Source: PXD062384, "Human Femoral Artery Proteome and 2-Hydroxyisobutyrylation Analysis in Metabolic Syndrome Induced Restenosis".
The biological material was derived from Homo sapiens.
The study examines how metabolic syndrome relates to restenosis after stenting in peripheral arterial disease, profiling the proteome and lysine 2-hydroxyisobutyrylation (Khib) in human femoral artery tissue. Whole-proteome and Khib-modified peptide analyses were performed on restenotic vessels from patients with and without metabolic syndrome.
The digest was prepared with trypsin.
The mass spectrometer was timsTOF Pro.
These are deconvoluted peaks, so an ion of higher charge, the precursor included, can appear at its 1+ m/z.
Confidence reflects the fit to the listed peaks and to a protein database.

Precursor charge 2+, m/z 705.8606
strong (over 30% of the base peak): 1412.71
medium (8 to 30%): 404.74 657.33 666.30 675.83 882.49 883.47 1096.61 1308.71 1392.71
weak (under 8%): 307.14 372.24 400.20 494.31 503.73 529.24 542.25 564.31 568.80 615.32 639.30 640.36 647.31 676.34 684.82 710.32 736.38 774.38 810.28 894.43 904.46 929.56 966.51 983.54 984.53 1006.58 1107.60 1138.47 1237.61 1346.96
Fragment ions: {"882.49": "y_8", "983.54": "y_9 +T", "1096.61": "y_10 +L", "529.24": "b_5", "666.30": "b_6 +H", "615.32": "y_6-NH3", "966.51": "y_9-NH3", "984.53": "y_9 M+1"}
Candidate sequences:
- CPNLTHLNLSGNK (0.85)
PTMs: none; Molecular formula: C59H99N19O19S; Mass error: -1.3 ppm; Taxon: Homo sapiens; Order not shown by the fragments: C1-N3, L7-K13